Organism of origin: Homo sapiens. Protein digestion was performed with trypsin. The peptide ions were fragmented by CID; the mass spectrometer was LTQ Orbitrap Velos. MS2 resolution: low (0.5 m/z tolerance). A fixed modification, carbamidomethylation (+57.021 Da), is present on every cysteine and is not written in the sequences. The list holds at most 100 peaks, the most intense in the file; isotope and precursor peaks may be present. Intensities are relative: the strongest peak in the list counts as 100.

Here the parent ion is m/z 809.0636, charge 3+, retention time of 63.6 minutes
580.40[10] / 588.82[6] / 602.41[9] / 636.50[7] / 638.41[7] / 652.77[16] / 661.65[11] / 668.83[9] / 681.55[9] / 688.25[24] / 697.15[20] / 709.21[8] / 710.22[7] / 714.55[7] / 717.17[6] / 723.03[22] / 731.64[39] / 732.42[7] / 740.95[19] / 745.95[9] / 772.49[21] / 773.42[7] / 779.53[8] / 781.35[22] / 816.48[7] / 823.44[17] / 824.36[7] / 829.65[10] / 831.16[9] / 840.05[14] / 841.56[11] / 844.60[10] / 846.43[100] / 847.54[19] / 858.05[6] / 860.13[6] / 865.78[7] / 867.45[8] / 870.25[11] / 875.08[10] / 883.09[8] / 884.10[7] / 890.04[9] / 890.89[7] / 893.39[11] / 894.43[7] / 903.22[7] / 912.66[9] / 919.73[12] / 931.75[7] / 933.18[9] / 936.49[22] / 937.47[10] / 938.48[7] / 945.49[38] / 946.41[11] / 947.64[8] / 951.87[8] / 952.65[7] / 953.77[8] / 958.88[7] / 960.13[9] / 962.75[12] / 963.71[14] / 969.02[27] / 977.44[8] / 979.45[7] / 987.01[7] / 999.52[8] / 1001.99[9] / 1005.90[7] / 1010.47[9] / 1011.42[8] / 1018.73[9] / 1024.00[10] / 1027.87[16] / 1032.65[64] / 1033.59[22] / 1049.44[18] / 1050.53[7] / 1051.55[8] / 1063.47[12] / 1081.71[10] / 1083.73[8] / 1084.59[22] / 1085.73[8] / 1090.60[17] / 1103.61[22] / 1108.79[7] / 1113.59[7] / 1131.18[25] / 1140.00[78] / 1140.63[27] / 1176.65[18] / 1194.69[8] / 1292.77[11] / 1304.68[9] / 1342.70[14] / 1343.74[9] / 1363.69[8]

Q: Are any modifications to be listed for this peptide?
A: No modification to report.

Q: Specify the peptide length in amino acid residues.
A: Number of residues: 21.

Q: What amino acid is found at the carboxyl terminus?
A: K, lysine.

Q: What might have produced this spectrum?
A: EQIESLEHDLQASVDELQDVK
Assignment confidence: very strong

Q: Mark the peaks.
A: 846.43 is y7; 1140.00 is b20²⁺; 1032.65 is y9; 731.64 is y6 or b13-H2O²⁺; 945.49 is y8; 969.02 is b17²⁺; 1084.59 is y19²⁺; 1033.59 is y9 13C; 1103.61 is y10; 847.54 is y7 13C; 740.95 is b13²⁺; 1090.60 is b19²⁺; 963.71 is y17²⁺; 1063.47 is b9-H2O; 946.41 is y8 13C; 912.66 is b16²⁺; 1304.68 is b11-H2O; 602.41 is y5; 1194.69 is b10

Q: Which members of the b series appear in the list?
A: b10, b13, b16, b17, b19 and b20.

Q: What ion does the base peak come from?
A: The ion y7 gives the peak at m/z 846.43; it corresponds to the last 7 residues (DELQDVK), charge 1+.